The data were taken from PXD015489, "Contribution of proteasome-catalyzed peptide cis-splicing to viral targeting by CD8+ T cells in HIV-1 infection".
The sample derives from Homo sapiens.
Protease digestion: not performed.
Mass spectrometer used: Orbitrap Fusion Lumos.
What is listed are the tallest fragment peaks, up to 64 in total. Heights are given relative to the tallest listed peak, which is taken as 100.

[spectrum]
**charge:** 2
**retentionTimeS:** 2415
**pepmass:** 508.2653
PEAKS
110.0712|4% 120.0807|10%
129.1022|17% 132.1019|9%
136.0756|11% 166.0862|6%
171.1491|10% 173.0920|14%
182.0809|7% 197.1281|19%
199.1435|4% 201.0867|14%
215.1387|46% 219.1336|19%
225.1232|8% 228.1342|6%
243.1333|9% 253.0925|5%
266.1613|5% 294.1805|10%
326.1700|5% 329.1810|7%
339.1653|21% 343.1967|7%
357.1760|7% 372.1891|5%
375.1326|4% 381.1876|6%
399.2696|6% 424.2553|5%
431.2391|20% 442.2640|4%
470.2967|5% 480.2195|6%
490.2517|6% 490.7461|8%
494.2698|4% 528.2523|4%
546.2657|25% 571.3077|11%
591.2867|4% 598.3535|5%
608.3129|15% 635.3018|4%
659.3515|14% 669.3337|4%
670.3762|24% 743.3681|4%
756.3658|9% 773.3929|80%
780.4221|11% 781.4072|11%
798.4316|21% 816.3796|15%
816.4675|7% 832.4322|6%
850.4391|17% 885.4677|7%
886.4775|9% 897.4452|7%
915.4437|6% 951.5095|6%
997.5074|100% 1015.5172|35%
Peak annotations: 166.0862: y1 | 294.1805: y2 | 431.2391: y3 | 546.2657: y4 | 659.3515: y5 | 773.3929: y6 | 886.4775: y7 | 243.1333: b2 | 357.1760: b3 | 850.4391: b7 | 528.2523: y4-H2O | 756.3658: y6-NH3 | 225.1232: b2-H2O | 339.1653: b3-H2O | 832.4322: b7-H2O | 215.1387: a2 | 329.1810: a3 | 1015.5172: p | 381.1876: int(DHK) | 480.2195: int(NIDH) | 494.2698: int(IDHK) | 110.0712: imm(H) | 120.0807: imm(F)
Peptide candidates: {"EINIDHKF": "99%"}
Calculated monoisotopic mass: 1014.5134 Da; Error: +2.6 ppm; Backbone bonds with an ion: 7 of 7; Protein match: Vigilin (HDLBP, Q00341); Residues: 439-446; Residues whose order the peaks leave open: none
Probably co-isolated: VVDKIDYY (2+, m/z 507.76): 182.0809: y1 | 199.1435: b2 | 442.2640: b4 | 670.3762: b6 | 816.3796: y6 | 915.4437: y7